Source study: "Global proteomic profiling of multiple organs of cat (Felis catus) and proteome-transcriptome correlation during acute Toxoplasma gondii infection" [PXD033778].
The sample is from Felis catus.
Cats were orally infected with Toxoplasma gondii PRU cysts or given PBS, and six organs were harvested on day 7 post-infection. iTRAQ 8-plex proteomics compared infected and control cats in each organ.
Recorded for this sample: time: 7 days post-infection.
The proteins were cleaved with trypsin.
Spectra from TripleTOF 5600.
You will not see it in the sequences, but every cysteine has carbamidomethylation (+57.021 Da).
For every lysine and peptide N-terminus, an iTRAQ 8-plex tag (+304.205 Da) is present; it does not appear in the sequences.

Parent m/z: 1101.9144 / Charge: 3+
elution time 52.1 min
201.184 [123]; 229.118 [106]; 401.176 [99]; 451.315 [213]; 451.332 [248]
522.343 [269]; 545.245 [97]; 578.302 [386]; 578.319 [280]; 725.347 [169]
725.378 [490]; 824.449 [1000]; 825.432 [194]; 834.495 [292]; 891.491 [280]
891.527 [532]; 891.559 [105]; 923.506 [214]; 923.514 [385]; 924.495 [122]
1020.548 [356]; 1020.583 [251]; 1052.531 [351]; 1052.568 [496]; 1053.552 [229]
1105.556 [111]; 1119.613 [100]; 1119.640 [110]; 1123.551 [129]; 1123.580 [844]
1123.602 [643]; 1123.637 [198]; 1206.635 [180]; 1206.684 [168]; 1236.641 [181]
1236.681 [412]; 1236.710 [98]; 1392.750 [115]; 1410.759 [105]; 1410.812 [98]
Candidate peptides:
1) SADFVVEAIGDDVGTLGFSVEGPSQAK - confident, 99%
Modified residues: only the fixed ones
Monoisotopic mass: 3302.7132 Da
Share of listed intensity explained: 54%
Backbone bonds with an ion: 14 of 26
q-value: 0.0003
From protein: Calponin-homology (CH) domain-containing protein (FLNA, A0ABI7VSR4)
Position in protein: 594-620
Protein's organism: Felis catus
Neutral mass: 3302.721 Da
Order not shown by the fragments: S1-D3, G10-L16, G17-F18, P23-A26
Fragment matches: 451.32 y1, 834.50 y5, 891.53 y6, 1020.55 y7, 1119.64 y8, 1206.68 y9, 1410.76 y11, 578.30 b3, 725.38 b4, 824.45 b5, 923.51 b6, 1052.57 b7, 1123.60 b8, 1236.68 b9, 1392.75 y11-H2O, 229.12 int(VE)